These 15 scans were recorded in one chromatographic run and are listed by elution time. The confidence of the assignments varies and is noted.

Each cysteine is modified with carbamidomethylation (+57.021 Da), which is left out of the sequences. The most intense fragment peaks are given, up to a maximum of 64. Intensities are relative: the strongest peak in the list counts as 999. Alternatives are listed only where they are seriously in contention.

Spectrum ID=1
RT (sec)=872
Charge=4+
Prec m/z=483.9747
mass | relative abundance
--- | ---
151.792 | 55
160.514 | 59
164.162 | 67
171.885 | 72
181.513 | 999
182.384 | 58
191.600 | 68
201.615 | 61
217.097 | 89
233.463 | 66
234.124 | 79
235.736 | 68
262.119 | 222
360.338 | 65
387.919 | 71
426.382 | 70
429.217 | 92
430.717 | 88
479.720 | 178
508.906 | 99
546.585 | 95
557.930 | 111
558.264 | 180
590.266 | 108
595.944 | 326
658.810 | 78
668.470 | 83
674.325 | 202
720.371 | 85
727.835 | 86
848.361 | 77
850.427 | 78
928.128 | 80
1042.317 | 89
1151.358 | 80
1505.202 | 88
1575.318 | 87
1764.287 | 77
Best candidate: FNFAHGEMAAHQAM[Oxidation]LNK (prob. 90%)
Formula: C84H125N25O24S2; Explained intensity: 31%; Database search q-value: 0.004; Source protein: Pyruvate kinase (CHLRE_05g234700v5, A0A2K3DST4); Taxon: Chlamydomonas reinhardtii; Precursor neutral mass: 1931.870 Da
Fragment annotation:
- y6, 720.371
- y7^2, 429.217
- y12^2, 658.810
- y14^3, 508.906
- y15^3, 557.930
- y16^3, 595.944
- b2, 262.119
- a2, 234.124
- precursor-NH3^4, 479.720
- y15^3 iso1, 558.264

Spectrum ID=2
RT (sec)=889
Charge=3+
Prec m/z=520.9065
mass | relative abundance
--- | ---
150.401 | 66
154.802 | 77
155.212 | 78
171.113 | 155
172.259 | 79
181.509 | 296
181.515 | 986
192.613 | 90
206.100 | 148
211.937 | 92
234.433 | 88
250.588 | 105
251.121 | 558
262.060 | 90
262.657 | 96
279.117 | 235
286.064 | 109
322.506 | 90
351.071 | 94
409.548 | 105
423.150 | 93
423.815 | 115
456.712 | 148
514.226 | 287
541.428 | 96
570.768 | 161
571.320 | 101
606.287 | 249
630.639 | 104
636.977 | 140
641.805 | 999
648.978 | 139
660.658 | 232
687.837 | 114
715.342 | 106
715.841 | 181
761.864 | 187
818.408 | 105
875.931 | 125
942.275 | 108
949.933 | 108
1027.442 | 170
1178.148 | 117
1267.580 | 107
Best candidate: MFAALDGGHEGGSSPK (prob. 90%)
Formula: C66H101N19O23S; Explained intensity: 39%; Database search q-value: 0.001; Source protein: Dynein-1-beta heavy chain, flagellar inner arm I1 complex (DHC10, Q9MBF8); Taxon: Chlamydomonas reinhardtii; Precursor neutral mass: 1559.698 Da
Fragment annotation:
- y10^2, 456.712
- y11, 1027.442
- y11^2, 514.226
- y12^2, 570.768
- y13^2, 606.287
- y14^2, 641.805
- y15^2, 715.342
- b2, 279.117
- a2, 251.121
- y15^2 iso1, 715.841

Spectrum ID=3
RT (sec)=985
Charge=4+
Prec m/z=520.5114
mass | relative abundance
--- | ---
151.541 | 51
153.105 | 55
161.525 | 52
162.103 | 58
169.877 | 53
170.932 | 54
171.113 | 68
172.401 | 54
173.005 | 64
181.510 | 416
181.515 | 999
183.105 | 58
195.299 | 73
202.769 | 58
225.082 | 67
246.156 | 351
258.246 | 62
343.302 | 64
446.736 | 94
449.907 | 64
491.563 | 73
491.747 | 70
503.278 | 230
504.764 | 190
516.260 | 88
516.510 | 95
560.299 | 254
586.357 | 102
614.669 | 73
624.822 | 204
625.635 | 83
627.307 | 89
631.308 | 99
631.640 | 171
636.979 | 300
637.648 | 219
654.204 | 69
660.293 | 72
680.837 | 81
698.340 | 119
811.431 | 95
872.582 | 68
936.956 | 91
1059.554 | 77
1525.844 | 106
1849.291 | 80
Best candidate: GLKQEQM[Oxidation]ENILDRFDAR (prob. 90%)
Formula: C87H143N27O30S; Explained intensity: 31%; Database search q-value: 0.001; Source protein: cGMP-dependent protein kinase (CPKG1, Q695H0); Taxon: Chlamydomonas reinhardtii; Precursor neutral mass: 2078.016 Da
Fragment annotation:
- y2, 246.156
- y7^2, 446.736
- y8^2, 503.278
- y9^2, 560.299
- y10^2, 624.822
- y11^2, 698.340
- y15^3, 636.979
- b2, 171.113
- b2-H2O, 153.105
- precursor-NH3^4, 516.260
- precursor-NH3^4 iso1, 516.510

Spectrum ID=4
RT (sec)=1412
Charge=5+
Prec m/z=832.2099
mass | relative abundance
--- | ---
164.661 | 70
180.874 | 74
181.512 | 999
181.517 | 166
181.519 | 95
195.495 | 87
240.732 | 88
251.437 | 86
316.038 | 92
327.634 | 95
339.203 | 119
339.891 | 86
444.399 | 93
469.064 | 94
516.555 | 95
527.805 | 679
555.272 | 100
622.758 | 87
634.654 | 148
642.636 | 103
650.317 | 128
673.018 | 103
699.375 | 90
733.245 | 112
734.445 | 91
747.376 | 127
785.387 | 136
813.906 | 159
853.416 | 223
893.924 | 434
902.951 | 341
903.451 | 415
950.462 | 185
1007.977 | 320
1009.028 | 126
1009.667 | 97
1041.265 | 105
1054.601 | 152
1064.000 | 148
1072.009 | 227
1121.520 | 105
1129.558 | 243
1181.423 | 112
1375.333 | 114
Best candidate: KM[Oxidation]TTTALQAM[Oxidation]ANAKPDVPLQDICDNLDDPRDVEIVAR (prob. 90%)
Formula: C173H290N50O62S3; Explained intensity: 53%; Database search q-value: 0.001; Source protein: TmcB/TmcC TPR repeats domain-containing protein (CHLRE_01g004124v5, A0A2K3E4X8); Taxon: Chlamydomonas reinhardtii; Precursor neutral mass: 4156.013 Da
Fragment annotation:
- y9, 1054.601
- y9^2, 527.805
- y12^2, 699.375
- y14^2, 813.906
- y15^2, 893.924
- y16^2, 950.462
- y17^2, 1007.977
- y18^2, 1072.009
- b6, 650.317
- b10^2, 555.272
- b14^2, 747.376
- b16^2, 853.416
- b17^2, 902.951
- b18^3, 634.654
- b21^2, 1129.558
- int(PLQ), 339.203
- b17^2 iso1, 903.451

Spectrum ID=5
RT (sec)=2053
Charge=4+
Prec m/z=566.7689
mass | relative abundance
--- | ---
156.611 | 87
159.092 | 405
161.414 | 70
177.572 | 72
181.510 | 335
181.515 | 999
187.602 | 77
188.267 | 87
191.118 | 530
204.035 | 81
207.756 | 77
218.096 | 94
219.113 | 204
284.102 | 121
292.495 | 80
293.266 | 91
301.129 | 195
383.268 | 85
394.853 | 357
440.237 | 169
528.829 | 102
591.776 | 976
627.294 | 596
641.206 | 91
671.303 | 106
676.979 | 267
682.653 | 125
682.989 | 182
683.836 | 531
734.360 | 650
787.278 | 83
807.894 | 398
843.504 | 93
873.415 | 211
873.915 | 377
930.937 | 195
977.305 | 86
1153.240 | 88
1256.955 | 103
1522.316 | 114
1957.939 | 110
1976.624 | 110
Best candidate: AFWNMFTLAPMRDQDGHAR (prob. 90%)
Formula: C100H146N30O27S2; Explained intensity: 60%; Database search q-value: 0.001; Source protein: Phototropin (PHOT, Q8LPD9); Taxon: Chlamydomonas reinhardtii; Precursor neutral mass: 2263.046 Da
Fragment annotation:
- y4, 440.237
- y10^2, 591.776
- y10^3, 394.853
- y11^2, 627.294
- y12^2, 683.836
- y13^2, 734.360
- y14^2, 807.894
- y15^2, 873.415
- y17^3, 682.653
- b2, 219.113
- a2, 191.118
- int(WN), 301.129
- imm. W, 159.092
- y17^3 iso1, 682.989
- y15^2 iso1, 873.915

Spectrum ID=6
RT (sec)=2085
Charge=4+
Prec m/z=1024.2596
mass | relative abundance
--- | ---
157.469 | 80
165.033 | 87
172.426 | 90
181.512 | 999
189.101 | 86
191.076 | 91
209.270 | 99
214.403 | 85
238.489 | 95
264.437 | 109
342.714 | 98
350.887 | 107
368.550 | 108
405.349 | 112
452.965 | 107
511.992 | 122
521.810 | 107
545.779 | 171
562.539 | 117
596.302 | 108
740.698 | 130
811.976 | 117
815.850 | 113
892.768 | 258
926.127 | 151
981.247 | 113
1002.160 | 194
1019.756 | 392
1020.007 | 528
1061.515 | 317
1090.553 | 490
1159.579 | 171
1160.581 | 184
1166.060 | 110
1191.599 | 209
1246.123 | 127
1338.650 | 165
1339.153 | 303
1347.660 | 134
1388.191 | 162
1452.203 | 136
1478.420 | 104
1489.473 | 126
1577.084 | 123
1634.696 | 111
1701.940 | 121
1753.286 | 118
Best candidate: ILVKHENEDLSLYDHWEPVTAADVQTPNEVYAELR (prob. 60%)
Precursor neutral mass: 4093.009 Da
Fragment annotation:
- y9, 1090.553
- y9^2, 545.779
- y10, 1191.599
- y10^2, 596.302
- b17^2, 1061.515
- b19^2, 1159.579
- b23^2, 1338.650
- b23^3, 892.768
- b24^2, 1388.191
- b25^2, 1452.203
- b26^3, 1002.160
- precursor-H2O^4, 1019.756
- precursor-NH3^4, 1020.007
- b23^2 iso1, 1339.153

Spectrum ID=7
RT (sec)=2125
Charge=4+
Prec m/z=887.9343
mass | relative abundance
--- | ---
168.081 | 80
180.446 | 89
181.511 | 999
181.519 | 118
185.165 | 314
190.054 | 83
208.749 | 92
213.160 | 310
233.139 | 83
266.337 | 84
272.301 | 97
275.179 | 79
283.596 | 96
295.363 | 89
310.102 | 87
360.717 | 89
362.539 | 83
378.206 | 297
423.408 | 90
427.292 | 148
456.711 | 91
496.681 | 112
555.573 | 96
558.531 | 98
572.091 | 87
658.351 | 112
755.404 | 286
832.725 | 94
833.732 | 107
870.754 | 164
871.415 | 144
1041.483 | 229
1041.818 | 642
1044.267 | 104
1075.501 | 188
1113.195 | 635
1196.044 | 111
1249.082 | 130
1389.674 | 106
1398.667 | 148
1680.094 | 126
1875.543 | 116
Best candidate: LVITPLTDRCYM[Oxidation]TLMSAMHMNLGGAPAGPAGTGK (prob. 15%) / LVITPLTDRCYMTLMSAMHM[Oxidation]NLGGAPAGPAGTGK (prob. 15%) / LVITPLTDRCYMTLM[Oxidation]SAMHMNLGGAPAGPAGTGK (prob. 15%) / LVITPLTDRCYMTLMSAM[Oxidation]HMNLGGAPAGPAGTGK (prob. 15%)
The fragments leave the site open.
Precursor neutral mass: 3547.708 Da
Fragment annotation (first sequence):
- y8, 658.351
- y9, 755.404
- y9^2, 378.206
- y30^3, 1041.483
- b2, 213.160
- b4, 427.292
- b21^3, 832.725
- a2, 185.165
- y30^3 iso1, 1041.818

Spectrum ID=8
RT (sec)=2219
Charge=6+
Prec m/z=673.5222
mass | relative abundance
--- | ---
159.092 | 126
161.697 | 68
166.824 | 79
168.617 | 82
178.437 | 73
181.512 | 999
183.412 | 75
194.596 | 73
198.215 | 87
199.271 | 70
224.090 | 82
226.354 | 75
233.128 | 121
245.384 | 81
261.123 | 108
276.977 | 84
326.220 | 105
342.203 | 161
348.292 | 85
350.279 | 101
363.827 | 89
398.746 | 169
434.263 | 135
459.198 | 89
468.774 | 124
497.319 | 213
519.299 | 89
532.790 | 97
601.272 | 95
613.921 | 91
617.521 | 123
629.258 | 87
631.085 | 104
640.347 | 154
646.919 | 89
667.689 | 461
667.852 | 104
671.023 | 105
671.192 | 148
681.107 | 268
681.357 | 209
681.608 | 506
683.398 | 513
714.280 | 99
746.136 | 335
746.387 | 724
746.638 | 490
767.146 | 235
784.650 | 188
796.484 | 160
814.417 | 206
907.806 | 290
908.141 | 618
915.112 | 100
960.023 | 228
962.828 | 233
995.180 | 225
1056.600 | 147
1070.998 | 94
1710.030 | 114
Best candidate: RGVALWLASTPYPALGPCHAPLLASAHFLSAHNVEGVR (prob. 60%)
Precursor neutral mass: 4035.090 Da
Fragment annotation:
- y26^3, 907.806
- b5, 497.319
- b6, 683.398
- b6^2, 342.203
- b7, 796.484
- b7^2, 398.746
- b8^2, 434.263
- b9-H2O^2, 468.774
- b10-H2O^2, 519.299
- imm. W, 159.092
- y26^3 iso1, 908.141

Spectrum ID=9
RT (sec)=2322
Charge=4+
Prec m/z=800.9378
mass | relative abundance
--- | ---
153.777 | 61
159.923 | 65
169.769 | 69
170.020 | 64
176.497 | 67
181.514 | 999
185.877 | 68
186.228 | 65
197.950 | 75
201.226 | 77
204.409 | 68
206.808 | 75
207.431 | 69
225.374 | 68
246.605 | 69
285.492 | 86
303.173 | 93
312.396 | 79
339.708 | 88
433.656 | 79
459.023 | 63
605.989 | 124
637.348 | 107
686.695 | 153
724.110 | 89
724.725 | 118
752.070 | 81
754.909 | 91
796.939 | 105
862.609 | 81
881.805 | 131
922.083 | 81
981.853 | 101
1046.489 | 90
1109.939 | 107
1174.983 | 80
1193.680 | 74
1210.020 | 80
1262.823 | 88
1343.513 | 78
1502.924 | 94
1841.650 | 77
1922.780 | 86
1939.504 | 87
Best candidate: no reliable match
Precursor neutral mass: 3199.722 Da

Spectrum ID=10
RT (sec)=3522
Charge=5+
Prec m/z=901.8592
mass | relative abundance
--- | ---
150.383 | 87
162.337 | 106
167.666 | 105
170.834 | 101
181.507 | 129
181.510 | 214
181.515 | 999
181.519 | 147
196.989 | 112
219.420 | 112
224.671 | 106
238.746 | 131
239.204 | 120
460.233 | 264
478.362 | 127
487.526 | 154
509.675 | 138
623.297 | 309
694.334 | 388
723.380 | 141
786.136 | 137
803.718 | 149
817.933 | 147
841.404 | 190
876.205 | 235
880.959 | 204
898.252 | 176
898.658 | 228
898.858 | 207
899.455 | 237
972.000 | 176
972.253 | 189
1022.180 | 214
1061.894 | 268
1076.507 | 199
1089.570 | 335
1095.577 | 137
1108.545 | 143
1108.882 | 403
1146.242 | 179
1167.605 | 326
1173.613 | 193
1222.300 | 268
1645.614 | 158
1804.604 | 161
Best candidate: [Gln->pyro-Glu]-QGRPKPPPTQLFDVMPIRGVLRPGEAETMTFSFFAYPGMR (prob. 60%)
Precursor neutral mass: 4504.260 Da
Fragment annotation:
- y4, 460.233
- y5, 623.297
- y6, 694.334
- y7, 841.404
- b13^2, 723.380
- b33^3, 1222.300
- precursor-H2O^5, 898.252

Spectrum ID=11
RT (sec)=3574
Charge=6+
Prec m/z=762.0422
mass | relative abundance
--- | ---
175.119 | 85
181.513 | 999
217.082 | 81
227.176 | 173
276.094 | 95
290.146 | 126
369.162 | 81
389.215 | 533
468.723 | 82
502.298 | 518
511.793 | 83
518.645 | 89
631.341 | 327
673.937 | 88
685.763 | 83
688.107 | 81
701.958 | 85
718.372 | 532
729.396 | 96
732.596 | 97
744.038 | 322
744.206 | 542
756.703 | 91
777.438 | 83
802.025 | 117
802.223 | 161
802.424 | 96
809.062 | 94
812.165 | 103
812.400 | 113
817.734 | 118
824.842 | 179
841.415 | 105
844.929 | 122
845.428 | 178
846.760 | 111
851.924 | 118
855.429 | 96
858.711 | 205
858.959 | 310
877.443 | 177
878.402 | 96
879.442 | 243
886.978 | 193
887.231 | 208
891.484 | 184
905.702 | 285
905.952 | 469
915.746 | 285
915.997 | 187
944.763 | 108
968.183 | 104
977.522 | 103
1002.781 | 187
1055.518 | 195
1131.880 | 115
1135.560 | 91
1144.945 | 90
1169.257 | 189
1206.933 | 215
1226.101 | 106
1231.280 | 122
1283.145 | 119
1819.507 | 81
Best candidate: LLMQTTGKHFVMDDKFCLGDLLALELHNYVDACSEIVDR (prob. 90%)
Formula: C200H316N52O62S4; Explained intensity: 28%; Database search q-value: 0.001; Precursor neutral mass: 4566.210 Da
Fragment annotation:
- y1, 175.119
- y2, 290.146
- y3, 389.215
- y4, 502.298
- y5, 631.341
- y6, 718.372
- y7, 878.402
- y19^3, 744.038
- b2, 227.176
- b21^2, 1226.101
- b21^3, 817.734
- b22^3, 855.429
- b29^3, 1135.560
- b31^3, 1206.933

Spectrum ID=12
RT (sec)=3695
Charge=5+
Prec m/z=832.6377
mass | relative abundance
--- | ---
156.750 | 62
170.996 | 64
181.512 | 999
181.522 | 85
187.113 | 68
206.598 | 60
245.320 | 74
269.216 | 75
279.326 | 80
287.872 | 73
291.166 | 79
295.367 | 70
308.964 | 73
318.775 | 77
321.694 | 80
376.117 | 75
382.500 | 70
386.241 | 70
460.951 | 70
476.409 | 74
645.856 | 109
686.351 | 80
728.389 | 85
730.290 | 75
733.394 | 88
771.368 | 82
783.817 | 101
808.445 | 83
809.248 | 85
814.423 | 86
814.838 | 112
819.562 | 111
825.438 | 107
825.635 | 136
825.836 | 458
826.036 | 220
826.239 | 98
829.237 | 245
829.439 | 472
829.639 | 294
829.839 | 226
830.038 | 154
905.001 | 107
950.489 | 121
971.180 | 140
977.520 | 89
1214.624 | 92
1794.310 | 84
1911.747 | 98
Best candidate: unidentified
Precursor neutral mass: 4158.152 Da

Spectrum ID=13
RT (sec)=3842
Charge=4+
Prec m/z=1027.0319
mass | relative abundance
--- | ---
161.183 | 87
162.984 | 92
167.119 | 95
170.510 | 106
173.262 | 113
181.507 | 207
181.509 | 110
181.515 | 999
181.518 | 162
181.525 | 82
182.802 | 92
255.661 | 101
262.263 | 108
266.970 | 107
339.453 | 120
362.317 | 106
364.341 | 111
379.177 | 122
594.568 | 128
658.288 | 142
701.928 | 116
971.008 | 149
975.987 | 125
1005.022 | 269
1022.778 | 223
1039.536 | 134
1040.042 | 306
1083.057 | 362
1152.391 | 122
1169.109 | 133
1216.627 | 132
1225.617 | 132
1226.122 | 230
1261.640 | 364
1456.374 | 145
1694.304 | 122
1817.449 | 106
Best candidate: APNPDYKPGSFALLLADGISAYTDVRPQVVMISSAGVER (prob. 60%)
Precursor neutral mass: 4104.098 Da
Fragment annotation:
- y19^2, 1039.536
- y20^2, 1083.057
- y23^2, 1225.617
- b6, 658.288
- b19^2, 971.008
- precursor-NH3^4, 1022.778
- y19^2 iso1, 1040.042
- y23^2 iso1, 1226.122

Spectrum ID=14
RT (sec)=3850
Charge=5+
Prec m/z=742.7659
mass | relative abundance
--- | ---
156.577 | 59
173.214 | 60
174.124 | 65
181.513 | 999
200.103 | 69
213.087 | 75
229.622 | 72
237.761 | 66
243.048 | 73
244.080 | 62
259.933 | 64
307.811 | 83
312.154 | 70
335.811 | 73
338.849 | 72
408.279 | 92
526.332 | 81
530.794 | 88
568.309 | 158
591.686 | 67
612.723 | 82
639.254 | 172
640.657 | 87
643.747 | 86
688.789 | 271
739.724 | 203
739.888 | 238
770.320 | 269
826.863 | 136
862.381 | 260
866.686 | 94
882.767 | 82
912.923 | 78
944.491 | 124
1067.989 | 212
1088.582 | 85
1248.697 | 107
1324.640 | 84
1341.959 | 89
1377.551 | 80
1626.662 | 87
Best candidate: GTALSHLVDALGLAQEPDVVAIYVGDDHTDEDAFR (prob. 60%)
Precursor neutral mass: 3708.793 Da
Fragment annotation:
- y11^2, 639.254
- y12^2, 688.789
- y13^2, 770.320
- y14^2, 826.863
- y15^2, 862.381
- b12^2, 568.309
- b13, 1248.697
- b19^2, 944.491
- b11-H2O^2, 530.794
- int(PDV), 312.154

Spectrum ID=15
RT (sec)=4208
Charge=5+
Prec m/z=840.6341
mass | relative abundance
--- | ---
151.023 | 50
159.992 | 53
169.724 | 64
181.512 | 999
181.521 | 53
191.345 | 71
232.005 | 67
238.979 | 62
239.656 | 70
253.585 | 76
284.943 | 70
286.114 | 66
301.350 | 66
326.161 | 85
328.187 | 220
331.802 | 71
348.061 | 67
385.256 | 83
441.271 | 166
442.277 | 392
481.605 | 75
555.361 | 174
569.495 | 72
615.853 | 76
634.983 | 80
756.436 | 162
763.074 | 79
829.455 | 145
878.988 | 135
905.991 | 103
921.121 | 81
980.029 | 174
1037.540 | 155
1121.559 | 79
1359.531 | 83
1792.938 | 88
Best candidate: VDLLVCNAGILREDSLEDIDMAVLREQFEVNSLGPLR (prob. 90%)
Formula: C181H300N50O60S2; Explained intensity: 41%; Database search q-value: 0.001; Source protein: Short-chain dehydrogenase/reductase (CHLRE_16g675450v5, A0A2K3CVF2); Taxon: Chlamydomonas reinhardtii; Precursor neutral mass: 4198.134 Da
Fragment annotation:
- y3, 385.256
- y4, 442.277
- y5, 555.361
- y7, 756.436
- y14^2, 829.455
- y15^2, 878.988
- y17^2, 980.029
- y18^2, 1037.540
- b3, 328.187
- b4, 441.271
- y16-NH3^2, 905.991

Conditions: Sample: Chlamydomonas reinhardtii. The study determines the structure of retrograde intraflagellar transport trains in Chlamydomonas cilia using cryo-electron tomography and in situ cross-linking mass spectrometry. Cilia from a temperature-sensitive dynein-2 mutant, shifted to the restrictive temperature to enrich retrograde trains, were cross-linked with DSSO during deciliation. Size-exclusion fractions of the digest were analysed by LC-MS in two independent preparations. The sample: strain: CC-4422 (dhc1b-3, mt+); genotype: dhc1b-3 temperature-sensitive dynein-2 heavy chain mutant; material: cilia; treatment: 34 °C for 10 hours, in situ DSSO cross-linking; medium: Tris-acetate-phosphate (TAP); extract: DSSO cross-linked peptides, size exclusion chromatography fraction; fraction: SEC A3. Cleaved with trypsin. The instrument in this experiment was Orbitrap Eclipse.